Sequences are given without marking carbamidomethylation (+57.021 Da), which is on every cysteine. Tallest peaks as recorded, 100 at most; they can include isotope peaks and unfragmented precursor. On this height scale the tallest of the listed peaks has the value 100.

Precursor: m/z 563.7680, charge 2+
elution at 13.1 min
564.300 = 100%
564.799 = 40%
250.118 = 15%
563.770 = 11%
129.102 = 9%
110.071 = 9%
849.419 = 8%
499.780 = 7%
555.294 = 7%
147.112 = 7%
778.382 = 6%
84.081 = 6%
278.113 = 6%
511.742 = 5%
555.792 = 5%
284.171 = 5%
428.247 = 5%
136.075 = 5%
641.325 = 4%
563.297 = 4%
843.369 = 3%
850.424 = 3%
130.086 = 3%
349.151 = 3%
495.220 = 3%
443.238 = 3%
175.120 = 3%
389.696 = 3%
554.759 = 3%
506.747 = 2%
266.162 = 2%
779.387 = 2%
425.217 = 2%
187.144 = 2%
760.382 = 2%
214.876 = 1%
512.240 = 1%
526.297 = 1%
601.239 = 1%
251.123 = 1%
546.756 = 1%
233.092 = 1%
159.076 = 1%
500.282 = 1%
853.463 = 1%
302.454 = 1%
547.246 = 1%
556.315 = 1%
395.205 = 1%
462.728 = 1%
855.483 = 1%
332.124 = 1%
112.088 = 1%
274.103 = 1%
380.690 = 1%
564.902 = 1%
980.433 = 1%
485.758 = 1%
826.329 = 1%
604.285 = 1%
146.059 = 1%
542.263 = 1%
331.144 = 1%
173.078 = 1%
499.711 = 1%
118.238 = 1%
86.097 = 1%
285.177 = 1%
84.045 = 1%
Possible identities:
1) NYAHDLEHK (secure)
Modifications: none; Precursor error: +1.0 ppm; Intensity explained: 40%; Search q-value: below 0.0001; Taxon: Nasonia vitripennis; Order taken from the database: L6-E7
Annotation: 84.045 is Imm-E-H2O | 84.081 is Imm-K-NH3 | 86.097 is Imm-L/I | 110.071 is Imm-H | 129.102 is y1-H2O+ | 130.086 is y1-NH3+ | 136.075 is Imm-Y | 147.112 is y1+ | 250.118 is a2+ | 251.123 is a2+ isotope | 266.162 is y2-H2O+ | 278.113 is b2+ | 284.171 is y2+ | 285.177 is y2+ isotope | 331.144 is b3-H2O+ | 332.124 is b3-NH3+ | 349.151 is b3+ | 380.690 is y6-H2O++ | 389.696 is y6++ | 395.205 is y3-H2O+ | 425.217 is y7++ | 495.220 is HDLE internal | 506.747 is y8++ | 526.297 is y4+ | 554.759 is precursor-H2O++ | 563.770 is precursor++ | 601.239 is b5+ | 641.325 is y5+ | 760.382 is y6-H2O+ | 778.382 is y6+ | 779.387 is y6+ isotope | 826.329 is b7-NH3+ | 843.369 is b7+ | 849.419 is y7+ | 850.424 is y7+ isotope | 980.433 is b8+

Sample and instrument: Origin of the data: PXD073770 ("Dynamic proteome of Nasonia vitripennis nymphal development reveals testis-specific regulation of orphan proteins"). The analysed material came from Nasonia vitripennis. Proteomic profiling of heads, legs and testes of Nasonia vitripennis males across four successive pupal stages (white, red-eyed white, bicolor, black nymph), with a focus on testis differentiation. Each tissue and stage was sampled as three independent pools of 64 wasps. Enzyme: trypsin. What were the spectra measured on? Q Exactive HF.